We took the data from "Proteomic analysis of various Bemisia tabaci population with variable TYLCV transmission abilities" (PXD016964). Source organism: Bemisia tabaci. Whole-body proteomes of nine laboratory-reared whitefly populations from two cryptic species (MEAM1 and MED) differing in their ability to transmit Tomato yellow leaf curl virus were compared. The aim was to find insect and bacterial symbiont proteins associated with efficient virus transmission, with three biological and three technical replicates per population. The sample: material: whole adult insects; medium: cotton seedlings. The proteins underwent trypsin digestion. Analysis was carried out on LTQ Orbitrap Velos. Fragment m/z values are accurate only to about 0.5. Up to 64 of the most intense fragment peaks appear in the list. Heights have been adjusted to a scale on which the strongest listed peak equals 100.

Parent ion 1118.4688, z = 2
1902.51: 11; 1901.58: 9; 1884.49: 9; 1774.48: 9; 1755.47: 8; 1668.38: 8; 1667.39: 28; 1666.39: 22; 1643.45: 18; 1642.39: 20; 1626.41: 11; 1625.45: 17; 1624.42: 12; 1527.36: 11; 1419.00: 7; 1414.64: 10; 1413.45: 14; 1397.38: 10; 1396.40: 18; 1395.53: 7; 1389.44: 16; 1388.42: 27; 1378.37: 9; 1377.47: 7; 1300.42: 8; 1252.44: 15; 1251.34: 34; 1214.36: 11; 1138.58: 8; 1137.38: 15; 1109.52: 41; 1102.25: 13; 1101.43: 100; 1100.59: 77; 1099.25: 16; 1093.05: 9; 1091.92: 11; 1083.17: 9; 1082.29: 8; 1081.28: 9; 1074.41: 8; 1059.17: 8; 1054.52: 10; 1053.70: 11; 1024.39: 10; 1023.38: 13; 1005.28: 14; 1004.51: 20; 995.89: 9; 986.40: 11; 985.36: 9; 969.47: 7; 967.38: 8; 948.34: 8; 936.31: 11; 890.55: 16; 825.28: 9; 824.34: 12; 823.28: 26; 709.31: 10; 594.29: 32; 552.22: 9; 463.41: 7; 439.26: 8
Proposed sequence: EVNNIC[Methylthio]EHNNSINDMQTSK (fairly confident, 90%)
Calculated mass: 2234.9355 Da; Precursor mass error: -5.5 ppm; Explained intensity: 61%; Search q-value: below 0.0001; Protein match: Eukaryotic translation initiation factor 3 subunit I (BEMITA_LOCUS12709, A0A9P0AJI9); Residues: 177-195; Observed mass: 2234.923 Da
Interpreted peaks:
p-H2O²⁺ 1109.52
y11 1251.34
y5 594.29
y14 M+1 1667.39
y12 1388.42
y7 823.28
y14 1666.39
y17²⁺ 1004.51
b14 1642.39
b14 M+1 1643.45
b12-NH3 1396.40
b14-NH3 1625.45
b9 1099.25
y12 M+1 1389.44
y15²⁺ 890.55
y11 M+1 1252.44
y10 1137.38
b12 1413.45
y9 1023.38
y7 M+1 824.34
b14-H2O 1624.42
b14-NH3 M+1 1626.41
b16 M+1 1902.51
y8 936.31
b13 1527.36
b12 M+1 1414.64
y6 709.31
y9 M+1 1024.39
b12-NH3 M+1 1397.38
b16 1901.58
b5-H2O 552.22
b8 985.36
b9-H2O 1081.28
b16-NH3 1884.49
b8-H2O 967.38
b15-H2O 1755.47
b11 1300.42
b4-H2O 439.26
b12-H2O 1395.53